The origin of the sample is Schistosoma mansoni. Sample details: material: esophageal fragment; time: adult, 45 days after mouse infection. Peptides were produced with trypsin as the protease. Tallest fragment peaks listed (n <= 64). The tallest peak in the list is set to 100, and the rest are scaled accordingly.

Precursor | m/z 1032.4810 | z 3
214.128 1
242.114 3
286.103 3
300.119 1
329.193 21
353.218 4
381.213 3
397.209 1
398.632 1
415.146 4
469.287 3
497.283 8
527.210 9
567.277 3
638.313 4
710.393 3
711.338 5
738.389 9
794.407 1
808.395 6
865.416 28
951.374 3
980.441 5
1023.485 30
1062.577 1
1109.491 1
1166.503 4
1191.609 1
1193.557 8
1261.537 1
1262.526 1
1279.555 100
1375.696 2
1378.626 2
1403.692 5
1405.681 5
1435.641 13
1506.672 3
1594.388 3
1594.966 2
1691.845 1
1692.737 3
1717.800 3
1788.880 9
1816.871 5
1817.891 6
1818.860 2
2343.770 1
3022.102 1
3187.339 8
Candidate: GRP[+15.9949]GIP[+15.9949]GAP[+15.9949]GDP[+15.9949]GPIGEAGVP[+15.9949]GEDGPP[+15.9949]GPDGPR
Confidence in the match: moderate
Observed mass: 3094.421 Da
Fragment assignments: 214.13 b2+, 242.11 int(P[+15.9949]GA), 286.10 int(P[+15.9949]GD), 300.12 int(P[+15.9949]GE), 329.19 y3+, 381.21 int(P[+15.9949]GPI), 397.21 int(P[+15.9949]GIP[+15.9949]), 415.15 int(P[+15.9949]GED), 469.29 a5+, 497.28 b5+, 527.21 int(P[+15.9949]GAP[+15.9949]GD), 567.28 int(P[+15.9949]GPIGE), 710.39 a8+, 711.34 y7+, 738.39 b8+, 808.40 y8+, 865.42 y9+, 980.44 y10+, 1023.49 b11+, 1109.49 y11+, 1166.50 y12+, 1193.56 b13+, 1261.54 y13-H2O+, 1262.53 y13-NH3+, 1279.56 y13+, 1375.70 a15+, 1378.63 y14+, 1403.69 b15+, 1435.64 y15+, 1506.67 y16+, 1692.74 y18+, 1717.80 b19+, 1788.88 a20+, 1816.87 b20+